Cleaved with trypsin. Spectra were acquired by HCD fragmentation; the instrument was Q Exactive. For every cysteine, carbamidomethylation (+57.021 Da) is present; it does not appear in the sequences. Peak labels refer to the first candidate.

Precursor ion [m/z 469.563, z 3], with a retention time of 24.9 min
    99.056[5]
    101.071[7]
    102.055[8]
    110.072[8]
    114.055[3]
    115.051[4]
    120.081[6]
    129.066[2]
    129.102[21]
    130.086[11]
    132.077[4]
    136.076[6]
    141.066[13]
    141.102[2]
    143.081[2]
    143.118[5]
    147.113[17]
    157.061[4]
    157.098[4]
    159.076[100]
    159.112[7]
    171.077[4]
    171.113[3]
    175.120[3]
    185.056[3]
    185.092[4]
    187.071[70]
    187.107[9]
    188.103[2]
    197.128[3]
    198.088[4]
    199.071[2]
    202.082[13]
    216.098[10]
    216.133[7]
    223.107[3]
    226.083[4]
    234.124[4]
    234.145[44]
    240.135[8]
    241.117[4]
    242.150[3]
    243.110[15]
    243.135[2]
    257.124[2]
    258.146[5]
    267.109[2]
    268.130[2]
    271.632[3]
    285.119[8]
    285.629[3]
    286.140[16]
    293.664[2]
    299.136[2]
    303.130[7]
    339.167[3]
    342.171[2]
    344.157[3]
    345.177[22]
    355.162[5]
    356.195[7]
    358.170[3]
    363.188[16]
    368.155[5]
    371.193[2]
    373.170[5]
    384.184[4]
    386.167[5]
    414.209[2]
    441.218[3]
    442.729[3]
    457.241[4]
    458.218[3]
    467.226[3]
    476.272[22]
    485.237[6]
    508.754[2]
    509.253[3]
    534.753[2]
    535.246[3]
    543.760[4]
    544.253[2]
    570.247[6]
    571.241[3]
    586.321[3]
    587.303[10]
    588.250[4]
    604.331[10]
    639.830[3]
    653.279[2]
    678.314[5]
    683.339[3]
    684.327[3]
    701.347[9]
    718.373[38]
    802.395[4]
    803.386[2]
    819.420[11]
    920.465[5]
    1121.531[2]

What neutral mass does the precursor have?
1405.667 Da, obtained as 3 × (m/z − 1.00728).

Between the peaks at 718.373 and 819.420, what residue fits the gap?
They sit 101.047 apart, and that matches threonine (T) (residue mass 101.048).

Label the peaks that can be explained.
101.071 immonium Q
102.055 immonium E
129.102 y1-H2O
130.086 y1-NH3
143.118 int(AV-CO)
147.113 y1
159.076 a2
159.112 int(VS-CO)
171.113 int(AV)
187.071 b2
187.107 int(VS)
188.103 int(NT-CO)
198.088 int(NT-H2O)
202.082 int(SN)
216.098 int(NT)
216.133 y2-H2O
234.145 y2
242.150 int(QL)
243.110 int(NQ)
243.135 int(LE)
258.146 a3
268.130 b3-H2O
285.119 int(SNT-H2O)
286.140 b3
293.664 y5-H2O++
303.130 int(SNT)
344.157 int(TNQ)
345.177 y3-H2O
355.162 b4-H2O
356.195 int(NQL)
363.188 y3
371.193 int(QLE)
373.170 b4
457.241 int(TNQL)
476.272 y4
485.237 int(NQLE)
508.754 y9-H2O++
570.247 b6-H2O
571.241 b6-NH3
586.321 y5-H2O
587.303 y5-NH3
604.331 y5
701.347 y6-NH3
718.373 y6
802.395 y7-NH3
819.420 y7
920.465 y8

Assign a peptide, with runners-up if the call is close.
DAVSNTTNQLESK
Match probability: 0.99

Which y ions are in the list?
y1, y2, y3, y4, y5, y6, y7 and y8.

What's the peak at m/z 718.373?
m/z 718.373, ion y6, the last 6 residues (NQLESK), charge 1+.

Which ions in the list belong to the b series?
b2, b3 and b4.

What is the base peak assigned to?
The ion a2 accounts for m/z 159.076: the first 2 residues (DA), charge 1+, minus CO.